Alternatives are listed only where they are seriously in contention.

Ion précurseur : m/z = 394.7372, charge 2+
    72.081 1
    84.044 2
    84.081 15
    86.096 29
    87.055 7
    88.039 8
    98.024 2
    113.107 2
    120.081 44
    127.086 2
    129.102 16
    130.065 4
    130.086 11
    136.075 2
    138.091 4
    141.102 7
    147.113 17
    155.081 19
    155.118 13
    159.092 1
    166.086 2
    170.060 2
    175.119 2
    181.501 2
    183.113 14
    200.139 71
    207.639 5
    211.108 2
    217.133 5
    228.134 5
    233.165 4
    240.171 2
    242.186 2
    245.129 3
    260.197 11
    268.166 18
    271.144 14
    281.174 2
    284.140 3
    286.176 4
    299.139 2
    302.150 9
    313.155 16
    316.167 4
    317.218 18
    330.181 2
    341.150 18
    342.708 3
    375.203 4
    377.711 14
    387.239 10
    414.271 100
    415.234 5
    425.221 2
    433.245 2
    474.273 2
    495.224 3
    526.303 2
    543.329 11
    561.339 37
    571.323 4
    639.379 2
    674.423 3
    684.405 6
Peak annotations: 84.081 [K-NH3 immonium] | 86.096 [L/I immonium] | 87.055 [a1] | 120.081 [F immonium] | 127.086 [int PG-CO] | 129.102 [y1-H2O] | 130.086 [y1-NH3] | 147.113 [y1] | 155.081 [int PG] | 200.139 [a2] | 207.639 [y4++] | 211.108 [b2-NH3] | 217.133 [int FP-CO] | 228.134 [b2] | 242.186 [y2-H2O] | 245.129 [int FP] | 260.197 [y2] | 268.166 [int PGL] | 281.174 [y5++] | 302.150 [int FPG] | 317.218 [y3] | 375.203 [b3] | 414.271 [y4] | 415.234 [int LFPG] | 561.339 [y5] | 674.423 [y6]
Call: NLFPGLK
Est. probability: 99%
Modifications: none
Formula: C38H61N9O9
Precursor error: +0.8 ppm
Explained intensity: 70%
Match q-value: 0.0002
Protein: prolycopene isomerase (KIW84_062501, A0A9D4W8L5)
Position in protein: 517-523
Neutral mass: 787.460 Da

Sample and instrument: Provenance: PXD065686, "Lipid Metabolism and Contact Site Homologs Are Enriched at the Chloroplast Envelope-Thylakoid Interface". Sample: Lathyrus oleraceus. The sample: material: chloroplast membrane fraction; extract: sucrose gradient membrane fraction, in-gel tryptic digest. Digestion was done with trypsin. Measured on Orbitrap Eclipse.